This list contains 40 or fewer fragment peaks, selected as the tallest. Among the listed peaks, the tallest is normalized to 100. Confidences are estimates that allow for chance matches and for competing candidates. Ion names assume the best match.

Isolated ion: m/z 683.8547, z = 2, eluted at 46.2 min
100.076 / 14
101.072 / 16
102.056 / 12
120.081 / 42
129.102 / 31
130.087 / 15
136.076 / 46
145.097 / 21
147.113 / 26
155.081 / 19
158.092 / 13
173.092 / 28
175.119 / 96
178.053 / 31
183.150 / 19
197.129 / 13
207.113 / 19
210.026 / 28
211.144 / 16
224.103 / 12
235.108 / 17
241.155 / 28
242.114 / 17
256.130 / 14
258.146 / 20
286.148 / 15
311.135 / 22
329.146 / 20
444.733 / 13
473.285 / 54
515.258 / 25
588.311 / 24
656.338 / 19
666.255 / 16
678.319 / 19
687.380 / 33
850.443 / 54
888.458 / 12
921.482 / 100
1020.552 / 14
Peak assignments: y1 +R at 175.119 | y4 +AVQ at 473.285 | y5 +D at 588.311 | y6 +V at 687.380 | y7 +Y at 850.443 | y8 +A at 921.482 | y9 +V at 1020.552 | b2 +AT at 173.092 | y1-NH3 at 158.092 | y2-NH3 at 286.148 | b2-H2O at 155.081 | b3-H2O at 242.114 | b4-H2O at 329.146 | a2 at 145.097 | internal AY-CO at 207.113 | internal AY at 235.108 | internal SVA at 258.146 | Imm-Q at 101.072 | Imm-Y at 136.076
Candidate peptides: {"ATSSVAYVDAVQR": "very strong, 99%"}
Theoretical neutral mass: 1365.6888 Da | Matched intensity: 59% | Cleavages seen: 8 of 12 | Protein: amidase (MSMEG_6673, A0R6U3) | Protein positions: 344-356 | Organism: Mycolicibacterium smegmatis | Neutral mass: 1365.695 Da | Order not shown by the fragments: A1-T2, A10-Q12

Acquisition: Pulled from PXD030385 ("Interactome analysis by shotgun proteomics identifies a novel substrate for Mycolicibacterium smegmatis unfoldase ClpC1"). The sample under study is from Mycolicibacterium smegmatis MC2 155. Sample conditions: strain: MC2155; treatment: anti-FLAG co-immunoprecipitation. The enzyme used for digestion was trypsin. For these measurements the instrument was Q Exactive.